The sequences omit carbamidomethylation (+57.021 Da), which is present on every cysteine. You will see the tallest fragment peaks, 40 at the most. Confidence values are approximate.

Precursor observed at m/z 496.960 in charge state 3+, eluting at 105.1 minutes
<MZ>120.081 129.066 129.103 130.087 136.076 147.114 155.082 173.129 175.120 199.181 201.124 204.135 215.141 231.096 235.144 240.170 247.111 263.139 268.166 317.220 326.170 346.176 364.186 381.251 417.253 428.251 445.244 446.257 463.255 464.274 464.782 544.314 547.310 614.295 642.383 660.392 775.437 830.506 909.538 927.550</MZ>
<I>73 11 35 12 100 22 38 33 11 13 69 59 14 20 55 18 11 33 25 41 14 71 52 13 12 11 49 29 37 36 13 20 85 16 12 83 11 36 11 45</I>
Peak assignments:
147.114,y1
204.135,y2
317.220,y3
446.257,y4
547.310,y5
660.392,y6
830.506,y8
927.550,y9
464.274,y9²⁺
263.139,b2
364.186,b3
463.255,b4
129.103,y1-H2O
130.087,y1-NH3
428.251,y4-H2O
642.383,y6-H2O
909.538,y9-H2O
346.176,b3-H2O
445.244,b4-H2O
544.314,b5-H2O
235.144,a2
155.082,internal PG
173.129,internal TV-CO
201.124,internal TV
215.141,internal LT
231.096,internal TE
268.166,internal PGI
381.251,internal PGIL
136.076,imm Y
Sequence: VYTVVPGILTELGK (prob. 99%)
PTMs: none | Intensity explained: 85% | Backbone bonds with an ion: 11 of 13 | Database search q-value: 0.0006 | Precursor neutral mass: 1487.858 Da

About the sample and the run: Digestion was done with trypsin. Source instrument: Q Exactive HF.